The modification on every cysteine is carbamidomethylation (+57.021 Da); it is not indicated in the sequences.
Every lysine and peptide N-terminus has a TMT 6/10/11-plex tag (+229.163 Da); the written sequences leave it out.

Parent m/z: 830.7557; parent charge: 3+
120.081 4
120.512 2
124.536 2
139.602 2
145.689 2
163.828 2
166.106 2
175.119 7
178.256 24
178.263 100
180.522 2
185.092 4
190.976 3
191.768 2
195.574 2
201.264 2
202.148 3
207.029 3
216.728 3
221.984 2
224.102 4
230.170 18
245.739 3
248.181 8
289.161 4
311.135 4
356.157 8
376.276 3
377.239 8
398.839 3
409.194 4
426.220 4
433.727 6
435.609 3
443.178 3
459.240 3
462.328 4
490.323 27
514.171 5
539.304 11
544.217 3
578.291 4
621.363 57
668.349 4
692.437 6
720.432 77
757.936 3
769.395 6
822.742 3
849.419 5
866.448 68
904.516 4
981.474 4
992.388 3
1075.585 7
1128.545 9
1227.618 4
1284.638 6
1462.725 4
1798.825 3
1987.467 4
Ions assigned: 175.119 -> y1; 289.161 -> y2; 426.220 -> y3; 539.304 -> y4; 668.349 -> y5; 769.395 -> y6; 866.448 -> y7; 433.727 -> y7++; 981.474 -> y8; 1128.545 -> y9; 1227.618 -> y10; 1284.638 -> y11; 377.239 -> b1; 490.323 -> b2; 621.363 -> b3; 720.432 -> b4; 904.516 -> b6; 1075.585 -> b8; 409.194 -> y3-NH3; 849.419 -> y7-NH3; 462.328 -> a2; 692.437 -> a4; 185.092 -> internal-PS; 356.157 -> internal-PSGN; 443.178 -> internal-DPTE; 544.217 -> internal-PSGNMG; 578.291 -> internal-PTEIH; 120.081 -> immonium F; 230.170 -> cleaved tag
Rank 1: FIMVPSGNMGVFDPTEIHNR
Conf.: confident
Modifications: only the fixed ones | Theoretical neutral mass: 2489.2398 Da | Error: +2.2 ppm | Explained intensity: 64% | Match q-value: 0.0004 | Protein's organism: Cricetulus griseus | Measured neutral mass: 2489.245 Da

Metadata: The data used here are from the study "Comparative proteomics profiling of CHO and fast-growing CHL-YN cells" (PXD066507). Taxon: Cricetulus griseus. Sample conditions: tmt channels: CHO-K1-IgG cells, CHL-YN-IgG cells, lung tissue (triplicates); fraction: 23. Digestion enzyme: trypsin. Spectra were recorded on Orbitrap Fusion Lumos using HCD fragmentation.